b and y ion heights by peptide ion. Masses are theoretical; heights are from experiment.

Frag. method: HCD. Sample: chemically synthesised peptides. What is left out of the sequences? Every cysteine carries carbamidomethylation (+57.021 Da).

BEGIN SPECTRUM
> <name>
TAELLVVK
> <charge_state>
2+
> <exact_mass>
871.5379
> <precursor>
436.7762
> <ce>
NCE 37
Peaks
173.092 / 100 b2; 246.181 / 84 y2; 147.113 / 60 y1; 345.250 / 46 y3; 458.334 / 28 y4; 571.418 / 22 y5; 700.460 / 22 y6; 302.135 / 19 b3
771.497 / 9 y7; 415.219 / 6 b4; 528.303 / 1 b5; 229.670 / 1 y4++; 286.213 / 1 y5++; 386.252 / 1 y7++
END SPECTRUM

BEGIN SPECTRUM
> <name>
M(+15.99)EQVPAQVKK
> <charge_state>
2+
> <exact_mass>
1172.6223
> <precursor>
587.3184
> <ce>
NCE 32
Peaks
670.425 / 100 y6; 405.144 / 45 b3; 769.493 / 25 y7; 277.085 / 19 b2; 504.212 / 17 b4; 897.552 / 15 y8; 275.208 / 10 y2; 147.113 / 6 y1
1026.594 / 5 y9; 374.276 / 5 y3; 573.372 / 4 y5; 502.335 / 3 y4; 899.429 / 2 b8; 335.716 / 2 y6++; 800.361 / 2 b7; 449.279 / 1 y8++
672.302 / 1 b6; 513.801 / 1 y9++; 601.265 / 1 b5; 385.250 / 1 y7++
END SPECTRUM

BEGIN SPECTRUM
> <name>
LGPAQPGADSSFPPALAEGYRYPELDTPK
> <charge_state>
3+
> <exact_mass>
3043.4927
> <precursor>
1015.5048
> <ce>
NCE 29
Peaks
1289.627 / 100 y24++; 467.261 / 89 b5; 345.213 / 42 y3; 339.203 / 39 b4; 244.166 / 38 y2; 1119.557 / 27 y20++; 1281.647 / 24 y10; 268.166 / 21 b3
910.465 / 13 y16++; 1032.526 / 12 y18++; 1916.975 / 11 y17; 1076.042 / 9 y19++; 1177.071 / 8 y21++; 1241.100 / 8 y23++; 573.324 / 8 y5; 799.420 / 8 y7
1338.669 / 7 y11; 1212.589 / 7 y22++; 692.373 / 6 b8; 1128.532 / 6 b12; 564.314 / 6 b6; 147.113 / 6 y1; 962.483 / 5 y8; 1467.711 / 5 y12
1538.749 / 5 y13; 460.240 / 4 y4; 981.464 / 3 b11; 669.838 / 3 y11++
END SPECTRUM